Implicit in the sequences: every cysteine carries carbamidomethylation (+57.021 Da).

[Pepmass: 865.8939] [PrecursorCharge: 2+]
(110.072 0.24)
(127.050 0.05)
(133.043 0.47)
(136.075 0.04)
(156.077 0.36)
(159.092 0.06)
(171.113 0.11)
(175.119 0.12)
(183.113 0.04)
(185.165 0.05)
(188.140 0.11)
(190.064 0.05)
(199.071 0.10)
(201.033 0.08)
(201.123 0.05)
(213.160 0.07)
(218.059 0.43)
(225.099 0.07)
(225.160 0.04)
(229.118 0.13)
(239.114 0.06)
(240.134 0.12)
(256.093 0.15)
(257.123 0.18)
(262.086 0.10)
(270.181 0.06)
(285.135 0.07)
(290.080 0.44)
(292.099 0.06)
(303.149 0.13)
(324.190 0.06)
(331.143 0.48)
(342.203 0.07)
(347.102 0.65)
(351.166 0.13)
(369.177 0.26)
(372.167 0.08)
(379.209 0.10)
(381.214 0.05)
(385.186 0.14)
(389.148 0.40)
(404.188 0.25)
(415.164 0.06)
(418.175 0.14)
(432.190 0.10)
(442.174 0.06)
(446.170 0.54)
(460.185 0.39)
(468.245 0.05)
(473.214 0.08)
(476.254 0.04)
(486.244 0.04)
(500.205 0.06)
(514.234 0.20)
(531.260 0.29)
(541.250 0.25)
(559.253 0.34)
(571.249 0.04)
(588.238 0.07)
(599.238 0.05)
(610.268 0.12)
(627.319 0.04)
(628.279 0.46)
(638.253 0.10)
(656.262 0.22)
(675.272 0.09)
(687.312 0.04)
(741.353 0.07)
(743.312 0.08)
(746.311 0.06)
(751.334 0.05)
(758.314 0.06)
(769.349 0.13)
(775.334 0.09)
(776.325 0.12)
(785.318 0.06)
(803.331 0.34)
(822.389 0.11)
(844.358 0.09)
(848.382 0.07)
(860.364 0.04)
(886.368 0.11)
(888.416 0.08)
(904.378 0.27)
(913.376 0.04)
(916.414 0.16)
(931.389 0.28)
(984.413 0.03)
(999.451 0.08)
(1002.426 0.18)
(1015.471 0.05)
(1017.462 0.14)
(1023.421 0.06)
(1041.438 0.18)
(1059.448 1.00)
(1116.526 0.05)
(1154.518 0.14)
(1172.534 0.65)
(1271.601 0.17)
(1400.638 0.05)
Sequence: IGCEVIGASTDSHFTH
How sure: 99%
Other possibilities: none close
Theoretical neutral mass: 1729.7730 Da | Precursor mass error: +0.2 ppm | Matched intensity: 68%
Identified fragments: Imm-H = 110.072, Imm-C(cam) = 133.043, y1 = 156.077, b2 = 171.113, int VI-CO = 185.165, int GC-CO = 190.064, int EV-CO = 201.123, int VI = 213.160, int GC = 218.059, int SH = 225.099, int EV = 229.118, y2-H2O = 239.114, y2 = 257.123, int CE-CO = 262.086, int VIG = 270.181, int HF = 285.135, int CE = 290.080, a3 = 303.149, int EVI-H2O = 324.190, b3 = 331.143, int EVI = 342.203, int GCE = 347.102, int SHF = 372.167, int CEV = 389.148, y3 = 404.188, a4 = 432.190, b4-H2O = 442.174, int GCEV = 446.170, b4 = 460.185, int SHFT = 473.214, a5 = 531.260, y4 = 541.250, b5 = 559.253, y5-H2O = 610.268, y5 = 628.279, y6 = 743.312, y7 = 844.358, y8-H2O = 913.376, y8 = 931.389, y9-H2O = 984.413, y9 = 1002.426, y10-H2O = 1041.438, y10 = 1059.448, y11-H2O = 1154.518, y11 = 1172.534, y12 = 1271.601, y13 = 1400.638

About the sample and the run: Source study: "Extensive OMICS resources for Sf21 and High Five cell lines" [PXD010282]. The study's record names Spodoptera frugiperda and Trichoplusia ni. Experimental condition: strain: Sf21; material: cells; extract: tryptic peptides, high pH reversed-phase prefractionated; method: MaxQuant Andromeda peak list, HCD FTMS. Digestion enzyme: trypsin. The peak lists were processed by MaxQuant, which moves fragments of known charge to their 1+ m/z.